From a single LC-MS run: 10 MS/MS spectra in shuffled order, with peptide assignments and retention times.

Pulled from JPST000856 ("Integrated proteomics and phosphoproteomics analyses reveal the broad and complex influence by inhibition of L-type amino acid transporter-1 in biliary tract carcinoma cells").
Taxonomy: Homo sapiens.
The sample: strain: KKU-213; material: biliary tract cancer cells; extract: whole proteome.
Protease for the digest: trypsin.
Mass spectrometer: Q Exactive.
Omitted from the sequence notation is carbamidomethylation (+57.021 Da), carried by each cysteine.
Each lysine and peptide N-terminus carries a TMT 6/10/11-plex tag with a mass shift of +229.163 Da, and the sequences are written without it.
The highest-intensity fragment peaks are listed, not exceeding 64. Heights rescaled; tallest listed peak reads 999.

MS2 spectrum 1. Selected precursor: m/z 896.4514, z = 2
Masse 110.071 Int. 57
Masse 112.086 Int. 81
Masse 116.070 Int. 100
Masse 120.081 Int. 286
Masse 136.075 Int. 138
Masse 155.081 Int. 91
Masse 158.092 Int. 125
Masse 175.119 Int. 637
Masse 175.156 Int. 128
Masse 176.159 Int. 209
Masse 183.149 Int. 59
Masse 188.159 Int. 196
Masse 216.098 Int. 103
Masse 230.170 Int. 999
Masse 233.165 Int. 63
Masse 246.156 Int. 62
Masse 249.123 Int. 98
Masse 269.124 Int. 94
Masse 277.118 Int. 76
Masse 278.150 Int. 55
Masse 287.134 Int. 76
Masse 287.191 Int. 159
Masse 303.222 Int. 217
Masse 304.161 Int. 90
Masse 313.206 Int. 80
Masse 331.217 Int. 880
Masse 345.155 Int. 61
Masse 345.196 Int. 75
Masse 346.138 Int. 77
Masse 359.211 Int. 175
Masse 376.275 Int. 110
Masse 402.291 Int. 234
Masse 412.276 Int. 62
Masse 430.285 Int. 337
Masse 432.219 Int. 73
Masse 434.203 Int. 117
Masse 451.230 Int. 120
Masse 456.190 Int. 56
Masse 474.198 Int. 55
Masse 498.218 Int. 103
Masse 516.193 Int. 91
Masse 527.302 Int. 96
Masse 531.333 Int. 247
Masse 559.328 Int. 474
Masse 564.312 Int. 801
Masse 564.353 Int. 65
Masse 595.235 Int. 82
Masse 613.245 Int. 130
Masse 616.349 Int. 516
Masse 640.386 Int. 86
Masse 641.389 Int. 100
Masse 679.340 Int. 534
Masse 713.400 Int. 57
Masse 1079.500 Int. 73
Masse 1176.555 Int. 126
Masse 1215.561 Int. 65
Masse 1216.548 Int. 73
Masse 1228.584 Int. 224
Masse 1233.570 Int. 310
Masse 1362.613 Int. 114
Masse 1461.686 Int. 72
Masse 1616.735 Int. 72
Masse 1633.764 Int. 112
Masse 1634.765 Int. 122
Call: TVQ(deam)GPPTSDDIFER [high]
Assigned peaks: {"imm(R-NH3)": 112.086, "imm(F)": 120.081, "int. GP": 155.081, "y1-NH3": 158.092, "y1": 175.119, "whole tag": 230.170, "int. FE-CO": 249.123, "int. FE": 277.118, "y2-NH3": 287.134, "a1": 303.222, "y2": 304.161, "b1": 331.217, "a2": 402.291, "b2-H2O": 412.276, "b2": 430.285, "y3-NH3": 434.203, "y3": 451.230, "int. PPTSD": 498.218, "int. PTSDD": 516.193, "a3": 531.333, "b3": 559.328, "y4": 564.312, "int. PPTSDD": 613.245, "b4": 616.349, "y5": 679.340, "b5": 713.400, "y9": 1079.500, "y10": 1176.555, "y11-H2O": 1215.561, "y11-NH3": 1216.548, "b10": 1228.584, "y11": 1233.570, "y12": 1362.613, "y13": 1461.686}
Recorded at 91.1 min

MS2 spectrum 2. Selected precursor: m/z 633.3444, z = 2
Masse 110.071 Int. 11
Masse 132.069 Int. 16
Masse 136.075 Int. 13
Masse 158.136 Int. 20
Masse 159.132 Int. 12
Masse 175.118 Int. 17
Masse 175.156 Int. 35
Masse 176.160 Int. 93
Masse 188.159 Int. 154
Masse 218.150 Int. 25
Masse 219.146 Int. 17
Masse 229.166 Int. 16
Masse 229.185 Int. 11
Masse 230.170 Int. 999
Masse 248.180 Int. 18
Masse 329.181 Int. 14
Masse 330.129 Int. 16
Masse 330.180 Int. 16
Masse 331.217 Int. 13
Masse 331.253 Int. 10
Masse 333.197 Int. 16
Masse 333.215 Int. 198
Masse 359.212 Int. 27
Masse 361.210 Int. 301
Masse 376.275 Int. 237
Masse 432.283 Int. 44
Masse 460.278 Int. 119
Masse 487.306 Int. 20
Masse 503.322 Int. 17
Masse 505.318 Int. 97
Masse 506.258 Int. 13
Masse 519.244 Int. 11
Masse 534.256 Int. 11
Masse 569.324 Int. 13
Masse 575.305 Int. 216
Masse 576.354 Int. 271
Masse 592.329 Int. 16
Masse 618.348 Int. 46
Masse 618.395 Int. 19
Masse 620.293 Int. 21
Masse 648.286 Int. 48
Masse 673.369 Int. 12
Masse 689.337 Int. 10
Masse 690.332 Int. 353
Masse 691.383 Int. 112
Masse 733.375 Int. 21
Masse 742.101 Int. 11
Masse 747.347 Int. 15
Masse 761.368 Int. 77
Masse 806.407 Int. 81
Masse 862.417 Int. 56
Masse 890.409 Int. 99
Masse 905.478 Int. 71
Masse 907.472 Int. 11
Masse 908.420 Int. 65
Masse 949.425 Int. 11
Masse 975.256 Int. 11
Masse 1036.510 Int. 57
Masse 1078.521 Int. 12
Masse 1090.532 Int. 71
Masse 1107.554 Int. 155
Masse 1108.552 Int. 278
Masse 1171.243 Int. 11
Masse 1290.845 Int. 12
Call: MVN(deam)DAEK [high]
Assigned peaks: {"whole tag": 230.170, "int. VN(deam)D": 330.129, "a1": 333.215, "b1": 361.210, "y1": 376.275, "a2": 432.283, "b2": 460.278, "y2-H2O": 487.306, "y2": 505.318, "b3": 575.305, "y3": 576.354, "y4-H2O": 673.369, "b4": 690.332, "y4": 691.383, "a5": 733.375, "b5": 761.368, "y5": 806.407, "a6": 862.417, "b6": 890.409, "y6": 905.478}
Recorded at 60.2 min

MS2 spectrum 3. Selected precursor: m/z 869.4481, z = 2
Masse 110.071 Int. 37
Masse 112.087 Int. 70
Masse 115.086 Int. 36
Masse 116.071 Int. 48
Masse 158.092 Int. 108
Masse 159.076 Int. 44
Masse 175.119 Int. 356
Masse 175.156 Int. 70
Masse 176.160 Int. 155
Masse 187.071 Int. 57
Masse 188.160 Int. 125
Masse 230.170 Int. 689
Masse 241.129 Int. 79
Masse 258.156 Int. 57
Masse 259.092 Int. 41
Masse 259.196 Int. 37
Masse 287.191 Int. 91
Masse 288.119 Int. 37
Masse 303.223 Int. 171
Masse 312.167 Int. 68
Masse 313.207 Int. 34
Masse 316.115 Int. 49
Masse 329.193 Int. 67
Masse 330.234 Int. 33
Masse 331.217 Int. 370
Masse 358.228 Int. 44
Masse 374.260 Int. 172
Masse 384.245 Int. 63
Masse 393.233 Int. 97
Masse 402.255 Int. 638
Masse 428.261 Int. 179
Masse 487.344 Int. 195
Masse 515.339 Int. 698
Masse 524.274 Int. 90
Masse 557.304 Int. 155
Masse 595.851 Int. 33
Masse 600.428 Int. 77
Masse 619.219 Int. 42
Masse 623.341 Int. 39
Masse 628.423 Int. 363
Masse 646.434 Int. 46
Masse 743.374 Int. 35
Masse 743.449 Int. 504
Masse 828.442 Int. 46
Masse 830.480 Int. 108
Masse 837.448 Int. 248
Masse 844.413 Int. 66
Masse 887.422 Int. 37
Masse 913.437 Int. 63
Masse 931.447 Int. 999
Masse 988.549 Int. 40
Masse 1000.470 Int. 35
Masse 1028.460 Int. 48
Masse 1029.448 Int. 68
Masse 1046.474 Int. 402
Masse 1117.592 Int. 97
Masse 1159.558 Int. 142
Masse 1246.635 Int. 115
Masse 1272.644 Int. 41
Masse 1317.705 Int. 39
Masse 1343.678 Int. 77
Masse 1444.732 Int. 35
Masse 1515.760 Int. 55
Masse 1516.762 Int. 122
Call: TALIN(deam)STGEEVAM(ox)R [high]
Assigned peaks: {"imm(R-NH3)": 112.087, "y1-NH3": 158.092, "int. TG": 159.076, "y1": 175.119, "int. GE": 187.071, "whole tag": 230.170, "y2-CH4SO": 258.156, "int. EE": 259.092, "int. TGE": 288.119, "a1": 303.223, "int. GEE": 316.115, "y3-CH4SO": 329.193, "b1": 331.217, "a2": 374.260, "b2-H2O": 384.245, "b2": 402.255, "y4-CH4SO": 428.261, "a3": 487.344, "b3": 515.339, "y5-CH4SO": 557.304, "a4": 600.428, "b4": 628.423, "b5": 743.449, "b6": 830.480, "prec-CH4SO++": 837.448, "y8-CH4SO": 844.413, "y9-CH4SO": 931.447, "b8": 988.549, "y10-CH4SO": 1046.474, "b9": 1117.592, "y11-CH4SO": 1159.558, "b10": 1246.635, "y12-CH4SO": 1272.644, "y13-CH4SO": 1343.678}
Recorded at 77.1 min

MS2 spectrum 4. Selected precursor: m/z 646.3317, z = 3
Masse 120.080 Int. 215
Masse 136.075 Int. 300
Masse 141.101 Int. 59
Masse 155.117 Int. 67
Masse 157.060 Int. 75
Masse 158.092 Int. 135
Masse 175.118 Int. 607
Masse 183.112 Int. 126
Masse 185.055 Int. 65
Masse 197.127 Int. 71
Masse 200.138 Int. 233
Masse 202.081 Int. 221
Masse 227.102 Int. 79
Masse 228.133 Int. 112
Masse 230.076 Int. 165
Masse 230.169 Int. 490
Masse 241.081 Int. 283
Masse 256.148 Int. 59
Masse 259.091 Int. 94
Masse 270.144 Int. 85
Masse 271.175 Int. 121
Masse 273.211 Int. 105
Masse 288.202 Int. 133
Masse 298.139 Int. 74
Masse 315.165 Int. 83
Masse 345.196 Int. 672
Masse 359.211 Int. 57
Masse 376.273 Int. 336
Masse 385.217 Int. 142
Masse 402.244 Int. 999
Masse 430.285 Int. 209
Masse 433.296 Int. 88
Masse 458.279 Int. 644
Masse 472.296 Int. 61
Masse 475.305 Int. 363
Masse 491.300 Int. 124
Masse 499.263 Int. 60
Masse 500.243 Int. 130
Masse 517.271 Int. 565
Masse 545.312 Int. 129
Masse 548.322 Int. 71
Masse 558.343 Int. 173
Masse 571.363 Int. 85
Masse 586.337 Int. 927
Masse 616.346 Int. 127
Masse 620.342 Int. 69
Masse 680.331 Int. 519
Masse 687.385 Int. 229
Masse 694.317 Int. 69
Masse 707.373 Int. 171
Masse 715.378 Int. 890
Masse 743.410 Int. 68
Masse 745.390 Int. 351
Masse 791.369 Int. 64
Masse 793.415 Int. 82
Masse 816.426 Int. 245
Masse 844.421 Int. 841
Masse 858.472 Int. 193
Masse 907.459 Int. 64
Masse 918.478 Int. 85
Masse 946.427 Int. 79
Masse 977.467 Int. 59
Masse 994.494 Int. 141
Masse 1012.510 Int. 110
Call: DLQEEVSNLYN(deam)NIR [high]
Assigned peaks: {"imm(Y)": 136.075, "y1-NH3": 158.092, "y1": 175.118, "int. NL-CO": 200.138, "int. SN": 202.081, "int. NL": 228.133, "int. N(deam)N": 230.076, "whole tag": 230.169, "int. EE-H2O": 241.081, "int. EE": 259.091, "y2-NH3": 271.175, "y2": 288.202, "int. SNL": 315.165, "b1": 345.196, "y3-NH3": 385.217, "y3": 402.244, "a2": 430.285, "b2": 458.279, "y4-H2O": 499.263, "y4-NH3": 500.243, "y4": 517.271, "a3": 558.343, "b3": 586.337, "y5": 680.331, "a4": 687.385, "b4": 715.378, "y6": 793.415, "a5": 816.426, "b5": 844.421, "y7": 907.459, "y8-NH3": 977.467, "y8": 994.494, "b7-H2O": 1012.510}
Recorded at 106.5 min

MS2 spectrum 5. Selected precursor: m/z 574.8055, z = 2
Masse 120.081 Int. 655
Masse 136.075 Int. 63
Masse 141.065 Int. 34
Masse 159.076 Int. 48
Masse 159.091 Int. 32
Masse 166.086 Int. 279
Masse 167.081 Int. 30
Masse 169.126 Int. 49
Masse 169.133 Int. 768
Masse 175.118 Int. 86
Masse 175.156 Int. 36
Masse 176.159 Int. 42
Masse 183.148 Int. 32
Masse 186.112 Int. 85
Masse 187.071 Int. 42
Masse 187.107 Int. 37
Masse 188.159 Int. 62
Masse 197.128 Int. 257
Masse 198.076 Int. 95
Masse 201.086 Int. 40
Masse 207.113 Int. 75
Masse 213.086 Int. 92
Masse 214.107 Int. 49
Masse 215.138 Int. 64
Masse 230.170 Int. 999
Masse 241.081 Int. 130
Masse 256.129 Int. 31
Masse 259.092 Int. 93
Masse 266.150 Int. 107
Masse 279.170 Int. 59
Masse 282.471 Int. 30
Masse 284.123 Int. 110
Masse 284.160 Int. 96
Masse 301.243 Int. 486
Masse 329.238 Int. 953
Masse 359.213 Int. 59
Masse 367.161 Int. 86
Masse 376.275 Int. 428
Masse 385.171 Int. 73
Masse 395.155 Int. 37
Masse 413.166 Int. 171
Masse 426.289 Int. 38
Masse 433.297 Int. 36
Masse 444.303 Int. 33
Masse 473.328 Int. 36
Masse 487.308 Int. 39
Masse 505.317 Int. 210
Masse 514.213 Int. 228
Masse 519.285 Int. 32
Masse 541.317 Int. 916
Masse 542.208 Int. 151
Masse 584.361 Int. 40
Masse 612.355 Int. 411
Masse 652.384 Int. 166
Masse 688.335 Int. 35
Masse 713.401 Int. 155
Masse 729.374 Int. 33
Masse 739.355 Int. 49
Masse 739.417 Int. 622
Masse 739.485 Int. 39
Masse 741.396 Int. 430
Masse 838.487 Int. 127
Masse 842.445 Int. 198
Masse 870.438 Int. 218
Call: VPN(deam)AEEIF [high]
Assigned peaks: {"imm(F)": 120.081, "y1": 166.086, "whole tag": 230.170, "y2": 279.170, "int. PN(deam)A": 284.123, "a1": 301.243, "b1": 329.238, "int. PN(deam)AE": 413.166, "b2": 426.289, "b3": 541.317, "int. PN(deam)AEE": 542.208, "a4": 584.361, "b4": 612.355, "a5": 713.401, "b5": 741.396, "a6": 842.445, "b6": 870.438}
Recorded at 109.9 min

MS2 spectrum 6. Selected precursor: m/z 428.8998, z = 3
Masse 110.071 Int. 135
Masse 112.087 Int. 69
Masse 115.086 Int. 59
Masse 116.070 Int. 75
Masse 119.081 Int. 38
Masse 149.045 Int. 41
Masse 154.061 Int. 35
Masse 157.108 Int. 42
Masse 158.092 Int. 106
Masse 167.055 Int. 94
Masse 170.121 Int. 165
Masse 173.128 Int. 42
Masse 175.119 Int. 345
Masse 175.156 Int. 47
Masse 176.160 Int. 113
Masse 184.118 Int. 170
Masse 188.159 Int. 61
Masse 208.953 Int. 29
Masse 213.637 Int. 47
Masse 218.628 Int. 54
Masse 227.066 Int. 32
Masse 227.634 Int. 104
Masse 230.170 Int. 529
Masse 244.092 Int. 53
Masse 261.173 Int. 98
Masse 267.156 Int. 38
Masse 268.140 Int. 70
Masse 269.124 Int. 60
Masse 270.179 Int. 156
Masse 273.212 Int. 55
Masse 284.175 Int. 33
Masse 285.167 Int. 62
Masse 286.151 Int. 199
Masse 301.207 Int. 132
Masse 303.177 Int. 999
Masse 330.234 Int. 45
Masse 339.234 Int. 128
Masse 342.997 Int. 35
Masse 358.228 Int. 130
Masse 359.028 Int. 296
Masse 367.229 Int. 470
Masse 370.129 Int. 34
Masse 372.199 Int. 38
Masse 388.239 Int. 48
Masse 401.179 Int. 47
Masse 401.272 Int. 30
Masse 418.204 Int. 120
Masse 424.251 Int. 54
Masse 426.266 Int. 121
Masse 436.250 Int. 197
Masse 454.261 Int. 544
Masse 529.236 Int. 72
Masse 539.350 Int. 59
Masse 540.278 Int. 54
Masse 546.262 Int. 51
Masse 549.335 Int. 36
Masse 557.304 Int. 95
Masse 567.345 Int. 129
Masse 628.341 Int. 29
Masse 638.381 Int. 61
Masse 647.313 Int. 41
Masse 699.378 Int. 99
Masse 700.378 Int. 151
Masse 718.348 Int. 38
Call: HSLATQN(deam)QR [high]
Assigned peaks: {"imm(H)": 110.071, "imm(R-NH3)": 112.087, "y1-H2O": 157.108, "y1-NH3": 158.092, "y1": 175.119, "b1++": 184.118, "b2-H2O++": 218.628, "b2++": 227.634, "whole tag": 230.170, "int. QN(deam)": 244.092, "b3++": 284.175, "y2-H2O": 285.167, "y2-NH3": 286.151, "y2": 303.177, "a1": 339.234, "b1": 367.229, "y3-NH3": 401.179, "y3": 418.204, "a2": 426.266, "b2-H2O": 436.250, "b2": 454.261, "y4-NH3": 529.236, "a3": 539.350, "y4": 546.262, "b3-H2O": 549.335, "b3": 567.345, "b4": 638.381, "y5": 647.313, "y6": 718.348}
Recorded at 32.7 min

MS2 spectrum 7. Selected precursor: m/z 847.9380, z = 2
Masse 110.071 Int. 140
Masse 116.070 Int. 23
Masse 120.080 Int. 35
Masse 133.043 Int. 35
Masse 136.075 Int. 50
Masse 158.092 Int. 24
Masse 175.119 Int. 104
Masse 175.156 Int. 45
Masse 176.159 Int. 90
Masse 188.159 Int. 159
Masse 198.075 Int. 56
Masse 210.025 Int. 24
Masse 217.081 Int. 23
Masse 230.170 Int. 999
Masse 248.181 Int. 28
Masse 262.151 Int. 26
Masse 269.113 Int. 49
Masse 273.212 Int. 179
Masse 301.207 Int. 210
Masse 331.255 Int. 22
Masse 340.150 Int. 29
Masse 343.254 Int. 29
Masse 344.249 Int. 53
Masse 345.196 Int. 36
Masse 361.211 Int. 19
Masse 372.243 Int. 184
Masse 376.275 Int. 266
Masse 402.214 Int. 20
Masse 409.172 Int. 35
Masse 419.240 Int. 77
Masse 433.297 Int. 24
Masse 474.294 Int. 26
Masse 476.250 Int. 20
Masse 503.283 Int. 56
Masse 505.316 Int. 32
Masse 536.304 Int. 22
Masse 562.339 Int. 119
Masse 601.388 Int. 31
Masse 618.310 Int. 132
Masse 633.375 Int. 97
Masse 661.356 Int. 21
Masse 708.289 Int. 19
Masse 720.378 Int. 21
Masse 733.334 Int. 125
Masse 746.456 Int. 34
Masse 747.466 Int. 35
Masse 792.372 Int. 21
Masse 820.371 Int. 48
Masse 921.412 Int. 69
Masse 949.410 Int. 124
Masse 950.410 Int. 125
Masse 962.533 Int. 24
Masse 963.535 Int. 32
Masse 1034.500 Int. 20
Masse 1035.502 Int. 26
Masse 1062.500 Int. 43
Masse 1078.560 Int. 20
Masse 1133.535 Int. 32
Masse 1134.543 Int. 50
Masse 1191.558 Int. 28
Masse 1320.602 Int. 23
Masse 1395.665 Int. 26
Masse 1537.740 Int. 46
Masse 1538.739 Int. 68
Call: AAMDN(deam)SEIAGEK [high]
Assigned peaks: {"whole tag": 230.170, "a1": 273.212, "b1": 301.207, "a2": 344.249, "b2": 372.243, "y1": 376.275, "b3": 503.283, "y2": 505.316, "y3": 562.339, "b4": 618.310, "y4": 633.375, "b5": 733.334, "y5": 746.456, "a6": 792.372, "b6": 820.371, "a7": 921.412, "b7": 949.410, "b7 isotope": 950.410, "y7": 962.533, "a8": 1034.500, "b8": 1062.500, "b9": 1133.535}
Recorded at 74.5 min

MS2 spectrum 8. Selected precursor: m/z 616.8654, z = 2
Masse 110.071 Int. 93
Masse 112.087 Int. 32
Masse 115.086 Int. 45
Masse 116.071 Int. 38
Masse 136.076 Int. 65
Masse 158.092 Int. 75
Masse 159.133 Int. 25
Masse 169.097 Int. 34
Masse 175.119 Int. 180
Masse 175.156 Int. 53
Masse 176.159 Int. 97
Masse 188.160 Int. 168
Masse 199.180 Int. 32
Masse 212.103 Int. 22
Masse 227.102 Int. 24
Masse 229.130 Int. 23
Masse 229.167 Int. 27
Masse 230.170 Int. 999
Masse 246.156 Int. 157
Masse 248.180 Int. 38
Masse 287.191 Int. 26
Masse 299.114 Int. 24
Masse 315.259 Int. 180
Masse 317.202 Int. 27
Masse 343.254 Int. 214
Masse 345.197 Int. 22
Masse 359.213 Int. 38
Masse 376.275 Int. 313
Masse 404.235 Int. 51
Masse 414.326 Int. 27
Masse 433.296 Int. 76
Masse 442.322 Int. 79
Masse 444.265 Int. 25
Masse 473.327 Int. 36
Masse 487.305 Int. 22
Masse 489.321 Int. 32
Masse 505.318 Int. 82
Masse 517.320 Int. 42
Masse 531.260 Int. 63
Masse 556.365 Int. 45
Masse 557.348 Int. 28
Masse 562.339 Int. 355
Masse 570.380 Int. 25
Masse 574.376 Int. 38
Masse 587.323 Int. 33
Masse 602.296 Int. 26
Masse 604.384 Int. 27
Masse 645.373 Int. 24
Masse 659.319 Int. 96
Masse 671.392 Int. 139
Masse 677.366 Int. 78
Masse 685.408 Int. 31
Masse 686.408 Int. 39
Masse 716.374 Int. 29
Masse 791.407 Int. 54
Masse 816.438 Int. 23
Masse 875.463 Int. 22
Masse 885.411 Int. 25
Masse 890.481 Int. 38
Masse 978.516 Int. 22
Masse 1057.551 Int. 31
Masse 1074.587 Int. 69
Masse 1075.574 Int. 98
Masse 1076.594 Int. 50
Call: LVNN(deam)GEK [high]
Assigned peaks: {"whole tag": 230.170, "a1": 315.259, "b1": 343.254, "y1": 376.275, "a2": 414.326, "b2": 442.322, "y2-H2O": 487.305, "y2": 505.318, "b3": 556.365, "y3": 562.339, "b4": 671.392, "y4": 677.366, "y5": 791.407, "y6": 890.481}
Recorded at 60.9 min

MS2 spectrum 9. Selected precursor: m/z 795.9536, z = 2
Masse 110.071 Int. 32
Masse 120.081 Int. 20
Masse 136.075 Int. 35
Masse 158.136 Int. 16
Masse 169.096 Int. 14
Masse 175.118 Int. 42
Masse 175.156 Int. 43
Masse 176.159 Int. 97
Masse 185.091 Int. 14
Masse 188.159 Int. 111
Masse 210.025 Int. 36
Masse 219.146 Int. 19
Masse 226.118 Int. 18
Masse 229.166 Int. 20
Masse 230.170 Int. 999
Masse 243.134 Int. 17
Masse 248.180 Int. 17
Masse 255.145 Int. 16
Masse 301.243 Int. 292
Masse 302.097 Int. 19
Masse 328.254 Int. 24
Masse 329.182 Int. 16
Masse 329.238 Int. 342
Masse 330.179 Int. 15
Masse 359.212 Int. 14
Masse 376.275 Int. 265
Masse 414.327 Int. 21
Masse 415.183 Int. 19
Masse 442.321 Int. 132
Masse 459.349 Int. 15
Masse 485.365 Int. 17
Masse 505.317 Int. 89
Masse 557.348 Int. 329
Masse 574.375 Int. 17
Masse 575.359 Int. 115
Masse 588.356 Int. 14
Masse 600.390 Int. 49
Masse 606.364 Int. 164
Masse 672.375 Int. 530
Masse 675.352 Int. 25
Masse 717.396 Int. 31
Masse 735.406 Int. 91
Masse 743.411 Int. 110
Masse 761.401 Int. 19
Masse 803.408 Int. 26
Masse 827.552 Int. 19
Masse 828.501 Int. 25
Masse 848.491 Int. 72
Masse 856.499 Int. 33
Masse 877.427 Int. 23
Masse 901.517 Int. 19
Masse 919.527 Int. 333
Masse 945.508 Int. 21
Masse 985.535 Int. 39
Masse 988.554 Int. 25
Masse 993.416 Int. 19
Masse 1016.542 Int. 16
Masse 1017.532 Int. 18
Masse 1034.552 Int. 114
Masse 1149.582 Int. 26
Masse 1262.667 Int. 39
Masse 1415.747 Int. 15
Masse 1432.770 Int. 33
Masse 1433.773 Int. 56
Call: VLDN(deam)AIETEK [high]
Assigned peaks: {"whole tag": 230.170, "int. IE": 243.134, "a1": 301.243, "int. DN(deam)A": 302.097, "b1": 329.238, "y1": 376.275, "a2": 414.327, "int. LDN(deam)A": 415.183, "b2": 442.321, "y2": 505.317, "b3": 557.348, "y3-H2O": 588.356, "y3": 606.364, "b4": 672.375, "y4-H2O": 717.396, "y4": 735.406, "b5": 743.411, "a6": 828.501, "y5": 848.491, "b6": 856.499, "y6-H2O": 901.517, "y6": 919.527, "b7": 985.535, "y7-H2O": 1016.542, "y7-NH3": 1017.532, "y7": 1034.552, "y8": 1149.582, "y9": 1262.667}
Recorded at 87.6 min

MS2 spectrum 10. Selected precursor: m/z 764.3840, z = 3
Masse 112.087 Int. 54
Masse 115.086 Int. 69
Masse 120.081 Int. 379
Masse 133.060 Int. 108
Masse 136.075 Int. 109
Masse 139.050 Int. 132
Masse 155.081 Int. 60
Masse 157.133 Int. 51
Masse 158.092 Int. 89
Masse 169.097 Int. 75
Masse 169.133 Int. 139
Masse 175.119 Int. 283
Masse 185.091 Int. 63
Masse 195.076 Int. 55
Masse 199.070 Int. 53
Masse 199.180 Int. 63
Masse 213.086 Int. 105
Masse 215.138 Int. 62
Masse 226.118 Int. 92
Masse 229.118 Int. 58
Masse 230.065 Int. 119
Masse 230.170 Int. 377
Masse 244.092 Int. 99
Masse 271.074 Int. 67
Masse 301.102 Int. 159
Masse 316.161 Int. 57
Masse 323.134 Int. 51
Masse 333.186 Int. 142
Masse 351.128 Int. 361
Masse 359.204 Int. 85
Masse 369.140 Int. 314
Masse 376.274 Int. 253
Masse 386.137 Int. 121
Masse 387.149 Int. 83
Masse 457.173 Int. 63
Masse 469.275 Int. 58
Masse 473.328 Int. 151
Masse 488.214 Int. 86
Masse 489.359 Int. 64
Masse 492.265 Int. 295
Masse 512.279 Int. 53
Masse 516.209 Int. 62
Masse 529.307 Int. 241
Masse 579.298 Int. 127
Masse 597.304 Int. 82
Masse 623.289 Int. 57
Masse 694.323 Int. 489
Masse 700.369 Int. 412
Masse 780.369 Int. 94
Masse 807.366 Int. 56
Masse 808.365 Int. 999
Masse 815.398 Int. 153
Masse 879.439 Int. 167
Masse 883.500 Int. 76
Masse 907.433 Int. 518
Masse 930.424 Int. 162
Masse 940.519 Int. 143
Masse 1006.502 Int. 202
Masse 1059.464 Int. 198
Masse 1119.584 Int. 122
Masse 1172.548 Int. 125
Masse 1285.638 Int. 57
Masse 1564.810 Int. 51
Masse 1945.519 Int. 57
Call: FDSN(deam)NVVLIEDN(deam)GNPVGTR [high]
Assigned peaks: {"imm(R-NH3)": 112.087, "imm(F)": 120.081, "y1-NH3": 158.092, "y1": 175.119, "whole tag": 230.170, "y3-NH3": 316.161, "y3": 333.186, "b2": 492.265, "y5-NH3": 512.279, "y5": 529.307, "b3": 579.298, "b4": 694.323, "y7": 700.369, "a5": 780.369, "b5": 808.365, "y8": 815.398, "a6": 879.439, "b6": 907.433, "y9": 930.424, "b7": 1006.502, "y10": 1059.464, "b8": 1119.584, "y11": 1172.548, "y12": 1285.638}
Recorded at 106.1 min